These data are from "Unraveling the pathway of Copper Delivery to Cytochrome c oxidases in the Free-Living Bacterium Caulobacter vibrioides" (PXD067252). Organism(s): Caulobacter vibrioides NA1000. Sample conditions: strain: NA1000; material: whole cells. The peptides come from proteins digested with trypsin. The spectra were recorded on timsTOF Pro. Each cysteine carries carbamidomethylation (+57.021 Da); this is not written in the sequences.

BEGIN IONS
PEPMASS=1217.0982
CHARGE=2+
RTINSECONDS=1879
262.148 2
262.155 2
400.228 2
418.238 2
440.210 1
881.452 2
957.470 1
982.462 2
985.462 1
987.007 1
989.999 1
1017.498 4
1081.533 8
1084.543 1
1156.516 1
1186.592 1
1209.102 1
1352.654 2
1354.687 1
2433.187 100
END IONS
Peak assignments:
  262.148 y2 +SR
  418.238 y4 +GV
  881.452 y9
  1352.654 y13
  1017.498 y20²⁺
  982.462 b10
  1081.533 b11 +V
  400.228 y4-H2O
  440.210 b5-NH3
  2433.187 precursor
Peptide matches:
1) ATVQGPDGQQVPVQM[+15.9949]GSYGVGVSR (90%)
Modified residues: oxidation on M15 | Theoretical neutral mass: 2432.1754 Da | Precursor mass error: +2.6 ppm | Bond coverage: 6 of 23 | Protein: Proline--tRNA ligase (proS, B8GWT1) | Location: 299-322 | Species: Caulobacter vibrioides | Precursor neutral mass: 2432.182 Da